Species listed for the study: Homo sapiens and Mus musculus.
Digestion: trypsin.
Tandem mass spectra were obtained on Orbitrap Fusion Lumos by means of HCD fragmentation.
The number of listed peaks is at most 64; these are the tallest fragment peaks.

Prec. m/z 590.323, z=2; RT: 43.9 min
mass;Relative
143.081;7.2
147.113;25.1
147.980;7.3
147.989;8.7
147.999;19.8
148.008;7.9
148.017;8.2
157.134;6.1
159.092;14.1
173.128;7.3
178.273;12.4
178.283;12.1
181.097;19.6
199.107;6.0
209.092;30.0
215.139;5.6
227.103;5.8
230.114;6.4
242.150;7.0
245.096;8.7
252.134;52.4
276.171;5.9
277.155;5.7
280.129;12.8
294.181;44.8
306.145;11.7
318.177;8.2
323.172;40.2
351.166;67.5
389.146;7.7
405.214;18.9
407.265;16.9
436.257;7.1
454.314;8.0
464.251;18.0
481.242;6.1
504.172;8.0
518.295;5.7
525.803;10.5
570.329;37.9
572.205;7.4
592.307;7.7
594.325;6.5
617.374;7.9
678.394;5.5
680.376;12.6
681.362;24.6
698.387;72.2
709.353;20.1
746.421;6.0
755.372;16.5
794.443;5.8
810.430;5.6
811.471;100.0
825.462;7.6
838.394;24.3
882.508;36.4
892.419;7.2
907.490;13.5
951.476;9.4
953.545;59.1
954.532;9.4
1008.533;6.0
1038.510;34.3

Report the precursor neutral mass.
The neutral mass is 1178.631 Da, from (m/z − 1.00728) × 2.

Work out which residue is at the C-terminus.
The residue is lysine (K).

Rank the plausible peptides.
EPAALQYIFK - 0.99

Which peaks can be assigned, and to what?
143.081 is internal-AA, 147.113 is y1, 199.107 is a2, 209.092 is b2-H2O, 227.103 is b2, 242.150 is internal-LQ, 276.171 is y2-H2O, 277.155 is y2-NH3, 280.129 is b3-H2O, 294.181 is y2, 351.166 is b4-H2O, 405.214 is internal-LQY, 407.265 is y3, 464.251 is b5-H2O, 518.295 is internal-LQYI, 525.803 is y9^2, 570.329 is y4, 592.307 is b6-H2O, 681.362 is y5-NH3, 698.387 is y5, 755.372 is b7-H2O, 794.443 is y6-NH3, 811.471 is y6, 882.508 is y7, 953.545 is y8

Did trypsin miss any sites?
None.

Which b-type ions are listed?
b2.